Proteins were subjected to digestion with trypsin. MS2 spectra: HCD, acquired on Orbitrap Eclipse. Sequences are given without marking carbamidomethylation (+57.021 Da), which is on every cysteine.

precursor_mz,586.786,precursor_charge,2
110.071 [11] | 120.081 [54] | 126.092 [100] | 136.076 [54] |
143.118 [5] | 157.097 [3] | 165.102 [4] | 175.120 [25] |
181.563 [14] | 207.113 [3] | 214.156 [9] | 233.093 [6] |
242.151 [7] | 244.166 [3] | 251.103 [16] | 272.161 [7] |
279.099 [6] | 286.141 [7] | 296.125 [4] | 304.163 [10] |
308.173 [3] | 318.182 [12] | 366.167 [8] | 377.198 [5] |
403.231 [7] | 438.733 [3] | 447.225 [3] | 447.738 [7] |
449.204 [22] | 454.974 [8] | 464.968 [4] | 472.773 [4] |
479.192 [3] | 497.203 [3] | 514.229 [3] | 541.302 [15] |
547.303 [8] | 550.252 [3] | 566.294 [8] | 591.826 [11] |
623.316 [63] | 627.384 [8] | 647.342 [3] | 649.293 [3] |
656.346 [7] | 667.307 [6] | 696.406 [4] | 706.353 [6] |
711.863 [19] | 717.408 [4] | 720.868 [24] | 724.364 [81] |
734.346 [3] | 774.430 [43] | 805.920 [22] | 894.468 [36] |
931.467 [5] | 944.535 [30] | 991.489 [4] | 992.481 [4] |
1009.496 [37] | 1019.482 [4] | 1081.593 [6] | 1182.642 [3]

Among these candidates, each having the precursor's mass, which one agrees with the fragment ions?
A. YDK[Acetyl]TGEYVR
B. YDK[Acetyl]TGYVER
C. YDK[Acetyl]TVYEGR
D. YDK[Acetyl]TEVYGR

B. The matched b and y ions number 10 for A, 12 for B, 9 for C and 9 for D.

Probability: 99%
Peak labels:
- Imm-K(ac)-NH3, 126.092
- y6, 724.364
- y5, 623.316
- Imm-Y, 136.076
- y8, 1009.496
- y7, 894.468
- y1, 175.120
- b3, 449.204
- a2, 251.103
- y2, 304.163
- y4, 566.294
- y3, 403.231
- int. DK[Acetyl], 286.141
- int. K[Acetyl]T, 272.161
- y7++, 447.738
- b2, 279.099
- y6-H2O, 706.353
- Imm-K(ac), 143.118
- y8-H2O, 991.489
- b4, 550.252
- int. K[Acetyl]T-CO, 244.166
- y7-H2O++, 438.733